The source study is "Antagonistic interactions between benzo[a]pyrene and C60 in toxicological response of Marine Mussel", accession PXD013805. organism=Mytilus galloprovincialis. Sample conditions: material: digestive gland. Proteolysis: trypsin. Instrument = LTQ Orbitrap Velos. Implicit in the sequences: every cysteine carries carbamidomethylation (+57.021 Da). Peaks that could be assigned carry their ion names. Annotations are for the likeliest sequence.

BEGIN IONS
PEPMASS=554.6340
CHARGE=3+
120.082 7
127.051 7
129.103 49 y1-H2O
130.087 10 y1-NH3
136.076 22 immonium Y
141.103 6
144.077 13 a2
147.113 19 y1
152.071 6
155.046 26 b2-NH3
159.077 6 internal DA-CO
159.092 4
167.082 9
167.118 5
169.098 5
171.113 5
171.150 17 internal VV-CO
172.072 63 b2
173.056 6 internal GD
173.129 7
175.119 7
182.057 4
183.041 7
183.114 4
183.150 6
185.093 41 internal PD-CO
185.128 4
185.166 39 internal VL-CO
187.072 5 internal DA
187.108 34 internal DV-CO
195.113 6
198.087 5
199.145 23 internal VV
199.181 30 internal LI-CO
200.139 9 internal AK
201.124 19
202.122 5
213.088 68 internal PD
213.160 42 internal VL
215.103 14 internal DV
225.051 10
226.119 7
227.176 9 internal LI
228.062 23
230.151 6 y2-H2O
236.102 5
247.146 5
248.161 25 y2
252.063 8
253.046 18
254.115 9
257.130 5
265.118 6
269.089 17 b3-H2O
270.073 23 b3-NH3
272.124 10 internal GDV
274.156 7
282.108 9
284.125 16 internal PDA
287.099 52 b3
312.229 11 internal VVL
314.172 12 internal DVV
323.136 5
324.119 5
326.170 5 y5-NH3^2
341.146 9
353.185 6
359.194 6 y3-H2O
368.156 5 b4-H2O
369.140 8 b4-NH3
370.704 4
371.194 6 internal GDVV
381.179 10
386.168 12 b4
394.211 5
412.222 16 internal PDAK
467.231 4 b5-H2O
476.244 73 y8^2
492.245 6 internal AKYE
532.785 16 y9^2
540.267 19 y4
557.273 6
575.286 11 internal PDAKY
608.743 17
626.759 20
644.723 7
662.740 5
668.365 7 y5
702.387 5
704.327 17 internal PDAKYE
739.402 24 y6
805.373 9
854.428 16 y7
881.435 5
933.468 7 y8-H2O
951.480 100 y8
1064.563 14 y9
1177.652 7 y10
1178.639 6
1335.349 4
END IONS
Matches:
- NGDVVLIPDAKYETK	50%
- NGDVVLLPDAKYETK	50%
I/L variants: identical fragment masses.